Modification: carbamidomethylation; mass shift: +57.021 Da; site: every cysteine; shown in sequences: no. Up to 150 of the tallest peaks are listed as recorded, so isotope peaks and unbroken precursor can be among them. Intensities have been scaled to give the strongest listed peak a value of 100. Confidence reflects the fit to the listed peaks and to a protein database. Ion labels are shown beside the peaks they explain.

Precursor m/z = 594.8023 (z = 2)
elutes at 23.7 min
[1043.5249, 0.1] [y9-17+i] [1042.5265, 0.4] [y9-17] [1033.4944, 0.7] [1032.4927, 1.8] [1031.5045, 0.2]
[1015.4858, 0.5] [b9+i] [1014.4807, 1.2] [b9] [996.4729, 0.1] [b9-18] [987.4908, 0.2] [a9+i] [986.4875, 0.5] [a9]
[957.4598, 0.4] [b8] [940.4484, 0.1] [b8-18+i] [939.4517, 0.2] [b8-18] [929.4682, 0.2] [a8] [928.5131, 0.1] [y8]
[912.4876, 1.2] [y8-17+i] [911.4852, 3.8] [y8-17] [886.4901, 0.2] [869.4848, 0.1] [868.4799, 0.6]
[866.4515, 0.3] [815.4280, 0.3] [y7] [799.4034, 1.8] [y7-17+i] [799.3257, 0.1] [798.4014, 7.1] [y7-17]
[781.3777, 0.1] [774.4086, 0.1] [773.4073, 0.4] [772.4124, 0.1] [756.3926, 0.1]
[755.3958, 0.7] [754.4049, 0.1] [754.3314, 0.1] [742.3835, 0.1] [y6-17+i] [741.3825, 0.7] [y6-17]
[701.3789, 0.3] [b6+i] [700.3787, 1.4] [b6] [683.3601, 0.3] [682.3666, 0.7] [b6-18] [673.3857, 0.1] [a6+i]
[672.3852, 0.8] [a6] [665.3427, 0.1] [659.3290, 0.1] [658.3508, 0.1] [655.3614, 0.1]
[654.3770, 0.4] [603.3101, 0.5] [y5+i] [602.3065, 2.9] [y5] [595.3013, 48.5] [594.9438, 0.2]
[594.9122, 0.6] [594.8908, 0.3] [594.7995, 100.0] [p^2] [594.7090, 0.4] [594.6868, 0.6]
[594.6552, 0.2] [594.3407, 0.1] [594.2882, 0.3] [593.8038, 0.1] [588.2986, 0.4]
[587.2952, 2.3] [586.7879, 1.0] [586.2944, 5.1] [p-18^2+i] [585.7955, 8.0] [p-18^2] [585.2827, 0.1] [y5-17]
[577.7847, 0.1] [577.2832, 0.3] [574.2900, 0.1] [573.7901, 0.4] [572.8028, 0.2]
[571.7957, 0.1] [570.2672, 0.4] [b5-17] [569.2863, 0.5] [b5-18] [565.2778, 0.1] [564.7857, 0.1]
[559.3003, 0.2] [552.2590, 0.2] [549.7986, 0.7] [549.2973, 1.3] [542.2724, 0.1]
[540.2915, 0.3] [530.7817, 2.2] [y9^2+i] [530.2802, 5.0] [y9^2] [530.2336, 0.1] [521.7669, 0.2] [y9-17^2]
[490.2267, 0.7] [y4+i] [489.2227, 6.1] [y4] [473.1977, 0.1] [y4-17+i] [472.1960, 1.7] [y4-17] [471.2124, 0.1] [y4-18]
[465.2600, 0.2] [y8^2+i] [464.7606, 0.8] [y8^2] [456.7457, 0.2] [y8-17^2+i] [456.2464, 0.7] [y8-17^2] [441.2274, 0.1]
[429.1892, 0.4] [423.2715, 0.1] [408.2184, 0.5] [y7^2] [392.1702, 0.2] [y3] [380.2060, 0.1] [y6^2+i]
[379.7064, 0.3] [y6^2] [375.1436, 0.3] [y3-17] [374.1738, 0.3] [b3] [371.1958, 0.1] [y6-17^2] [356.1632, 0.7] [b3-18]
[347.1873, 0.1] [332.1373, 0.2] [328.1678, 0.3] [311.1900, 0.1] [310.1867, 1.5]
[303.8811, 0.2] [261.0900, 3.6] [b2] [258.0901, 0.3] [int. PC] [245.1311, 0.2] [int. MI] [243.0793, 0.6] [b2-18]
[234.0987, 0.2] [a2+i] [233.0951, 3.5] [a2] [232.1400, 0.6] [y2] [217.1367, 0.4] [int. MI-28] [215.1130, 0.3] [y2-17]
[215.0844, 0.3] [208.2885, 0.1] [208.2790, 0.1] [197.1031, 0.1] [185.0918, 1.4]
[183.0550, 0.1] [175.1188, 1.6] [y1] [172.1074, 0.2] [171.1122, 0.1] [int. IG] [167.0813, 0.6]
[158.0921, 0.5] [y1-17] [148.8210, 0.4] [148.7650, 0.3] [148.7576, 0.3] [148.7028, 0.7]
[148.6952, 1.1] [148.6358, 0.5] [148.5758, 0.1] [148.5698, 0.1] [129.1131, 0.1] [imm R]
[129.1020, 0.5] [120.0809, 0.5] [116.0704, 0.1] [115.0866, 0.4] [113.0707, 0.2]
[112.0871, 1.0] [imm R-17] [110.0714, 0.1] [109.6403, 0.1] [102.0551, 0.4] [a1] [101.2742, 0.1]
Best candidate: EMIGRIPCGR [0.99]
Mods: only the fixed ones | Mass error: -0.2 ppm | Share of listed intensity explained: 69% | Cleavages seen: 9 of 9 | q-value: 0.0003 | Species: Homo sapiens | Residues whose order the peaks leave open: none

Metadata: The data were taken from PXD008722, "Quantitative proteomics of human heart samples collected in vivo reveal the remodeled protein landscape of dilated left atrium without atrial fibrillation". Organism(s): Homo sapiens. The digesting enzyme was trypsin. Spectra from Q Exactive, fragmentation method HCD.